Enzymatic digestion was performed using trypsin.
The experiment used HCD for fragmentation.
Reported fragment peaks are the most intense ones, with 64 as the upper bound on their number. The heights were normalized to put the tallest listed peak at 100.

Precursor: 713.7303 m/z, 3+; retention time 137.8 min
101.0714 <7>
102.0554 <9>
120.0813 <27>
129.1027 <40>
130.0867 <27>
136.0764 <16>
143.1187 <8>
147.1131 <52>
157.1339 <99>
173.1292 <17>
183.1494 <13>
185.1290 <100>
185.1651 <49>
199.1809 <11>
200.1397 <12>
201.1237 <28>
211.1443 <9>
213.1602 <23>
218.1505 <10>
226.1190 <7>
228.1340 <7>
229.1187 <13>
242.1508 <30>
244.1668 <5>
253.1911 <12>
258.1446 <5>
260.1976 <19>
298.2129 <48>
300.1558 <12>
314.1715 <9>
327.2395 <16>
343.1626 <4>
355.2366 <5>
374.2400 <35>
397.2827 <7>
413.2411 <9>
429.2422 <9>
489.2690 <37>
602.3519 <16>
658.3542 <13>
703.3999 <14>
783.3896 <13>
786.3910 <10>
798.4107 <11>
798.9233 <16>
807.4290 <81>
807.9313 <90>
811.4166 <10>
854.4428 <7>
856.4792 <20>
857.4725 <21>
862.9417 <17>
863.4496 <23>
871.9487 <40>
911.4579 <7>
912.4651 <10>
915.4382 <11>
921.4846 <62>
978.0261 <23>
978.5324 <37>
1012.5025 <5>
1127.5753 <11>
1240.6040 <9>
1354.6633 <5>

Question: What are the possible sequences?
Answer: ALIVEPSRELAEQTLN[Deamidated]NIK (prob. 0.95)

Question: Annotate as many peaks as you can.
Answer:
imm(Q) 101.0714
imm(E) 102.0554
y1-H2O 129.1027
y1-NH3 130.0867
y1 147.1131
a2 157.1339
b2 185.1290
int. IV-CO 185.1651
int. NI-CO 200.1397
int. VE-CO 201.1237
int. IV 213.1602
int. NI 228.1340
int. VE 229.1187
y2 260.1976
b3 298.2129
int. ELA 314.1715
int. LN[Deamidated]N 343.1626
y3 374.2400
b4 397.2827
y4 489.2690
y5 602.3519
y6 703.3999
y14-NH3^2 798.9233
y14^2 807.4290
y14^2 13C 807.9313
y15-H2O^2 862.9417
y15-H2O^2 13C 863.4496
y15^2 871.9487
y16^2 921.4846
y17^2 978.0261
b9-NH3 978.5324

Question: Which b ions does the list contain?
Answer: b2, b3 and b4.

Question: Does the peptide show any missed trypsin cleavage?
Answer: Yes; the enzyme missed 1, after R8.

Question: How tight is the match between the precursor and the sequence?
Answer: Calculated m/z 713.7267 implies an error of +5.0 ppm.

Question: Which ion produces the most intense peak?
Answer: The peak at m/z 185.1290 belongs to b2, i.e. the first 2 residues (AL), charge 1+.